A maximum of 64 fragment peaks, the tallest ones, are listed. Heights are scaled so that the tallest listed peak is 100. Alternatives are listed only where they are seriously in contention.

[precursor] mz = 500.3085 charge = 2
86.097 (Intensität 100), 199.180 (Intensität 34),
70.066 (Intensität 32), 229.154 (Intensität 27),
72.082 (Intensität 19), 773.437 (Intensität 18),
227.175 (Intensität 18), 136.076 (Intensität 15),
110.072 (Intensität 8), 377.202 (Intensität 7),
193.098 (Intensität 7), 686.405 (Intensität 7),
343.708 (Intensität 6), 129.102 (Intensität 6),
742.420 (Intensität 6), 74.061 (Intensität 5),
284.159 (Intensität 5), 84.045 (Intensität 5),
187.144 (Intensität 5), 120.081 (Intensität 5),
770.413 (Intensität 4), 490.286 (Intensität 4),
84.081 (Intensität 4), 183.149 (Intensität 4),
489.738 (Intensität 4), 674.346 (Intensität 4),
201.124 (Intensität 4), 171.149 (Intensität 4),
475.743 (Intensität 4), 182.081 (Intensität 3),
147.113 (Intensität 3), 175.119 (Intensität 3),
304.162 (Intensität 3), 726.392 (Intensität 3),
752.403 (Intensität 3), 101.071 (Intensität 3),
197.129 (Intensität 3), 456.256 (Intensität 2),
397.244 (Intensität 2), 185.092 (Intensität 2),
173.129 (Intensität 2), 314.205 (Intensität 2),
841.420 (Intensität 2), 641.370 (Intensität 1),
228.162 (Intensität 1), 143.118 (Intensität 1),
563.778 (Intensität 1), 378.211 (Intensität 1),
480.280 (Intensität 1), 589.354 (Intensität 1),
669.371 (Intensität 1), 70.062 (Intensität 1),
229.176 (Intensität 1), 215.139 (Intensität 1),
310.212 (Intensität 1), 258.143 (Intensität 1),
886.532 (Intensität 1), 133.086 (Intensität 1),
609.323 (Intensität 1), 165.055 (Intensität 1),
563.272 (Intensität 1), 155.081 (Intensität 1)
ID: ILSPVITEK (99%)
PTMs: none | Elemental formula: C46H82N10O14 | Calculated mass: 998.6012 Da | Precursor mass error: +1.2 ppm | Explained intensity: 69% | Cleavages seen: 6 of 8 | Protein match: Large ribosomal subunit protein uL23 (rplW, B8H4D6) | Location: 11-19 | Protein's organism: Caulobacter vibrioides | Measured neutral mass: 998.602 Da
Explained peaks: 70.066 -> Imm-P, 72.082 -> Imm-V, 74.061 -> Imm-T, 84.045 -> Imm-E-H2O, 84.081 -> Imm-K-NH3, 86.097 -> Imm-L/I, 129.102 -> y1-H2O, 147.113 -> y1, 173.129 -> int LS-CO, 185.092 -> int SP, 187.144 -> int IT-CO, 197.129 -> int PV, 199.180 -> a2, 201.124 -> int LS, 215.139 -> int IT, 227.175 -> b2, 258.143 -> y2-H2O, 284.159 -> int SPV, 310.212 -> int PVI, 314.205 -> b3, 343.708 -> y6++, 377.202 -> y3, 397.244 -> int LSPV, 490.286 -> y4, 589.354 -> y5, 686.405 -> y6, 773.437 -> y7

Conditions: Organism: Caulobacter vibrioides. Sample details: strain: NA1000 derivative; material: cells; extract: anti-FLAG co-immunoprecipitation after formaldehyde crosslinking. The sample was digested using trypsin. Acquisition: HCD on Q Exactive Plus.